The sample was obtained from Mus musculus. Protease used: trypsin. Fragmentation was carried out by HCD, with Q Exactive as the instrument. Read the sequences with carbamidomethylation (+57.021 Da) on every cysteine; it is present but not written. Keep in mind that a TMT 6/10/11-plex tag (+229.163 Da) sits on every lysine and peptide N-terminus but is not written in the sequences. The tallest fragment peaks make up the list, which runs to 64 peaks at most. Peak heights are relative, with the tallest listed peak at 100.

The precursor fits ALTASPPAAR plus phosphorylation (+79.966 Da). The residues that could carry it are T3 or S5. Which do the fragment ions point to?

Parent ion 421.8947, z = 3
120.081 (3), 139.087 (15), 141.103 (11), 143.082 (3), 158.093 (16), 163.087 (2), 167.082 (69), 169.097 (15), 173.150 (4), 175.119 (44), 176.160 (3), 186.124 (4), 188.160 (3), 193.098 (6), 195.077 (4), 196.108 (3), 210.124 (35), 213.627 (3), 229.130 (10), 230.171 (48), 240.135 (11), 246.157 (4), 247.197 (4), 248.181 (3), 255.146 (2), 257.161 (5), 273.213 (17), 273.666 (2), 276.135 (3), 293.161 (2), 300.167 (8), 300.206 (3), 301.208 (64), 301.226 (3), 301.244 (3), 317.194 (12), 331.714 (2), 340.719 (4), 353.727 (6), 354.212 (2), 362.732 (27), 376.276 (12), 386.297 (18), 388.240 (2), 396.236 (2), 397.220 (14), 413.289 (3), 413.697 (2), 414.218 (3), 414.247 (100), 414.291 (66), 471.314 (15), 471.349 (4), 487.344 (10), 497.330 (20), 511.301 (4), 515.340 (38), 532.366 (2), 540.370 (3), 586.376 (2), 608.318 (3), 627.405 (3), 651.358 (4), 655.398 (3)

The assignment to S5 agrees with b(3) at 515.340 and b(4) at 586.376, while the assignment to T3 does not. Site = S5; peptide = ALTAS[Phospho]PPAAR.

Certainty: almost certain
Annotated peaks:
mz,ion
141.103,int. PA-28
143.082,int. AA
158.093,y(1)-17
169.097,int. PA
175.119,y(1)
229.130,y(2)-17
230.171,tag ion
240.135,int. PAA
246.157,y(2)
273.213,a(1)
300.167,y(3)-17
301.208,b(1)
317.194,y(3)
386.297,a(2)
396.236,y(4)-18
397.220,y(4)-17
414.247,y(4)
414.291,b(2)
487.344,a(3)
497.330,b(3)-18
511.301,y(5)
515.340,b(3)
586.376,b(4)
651.358,y(7)-98
655.398,b(5)-98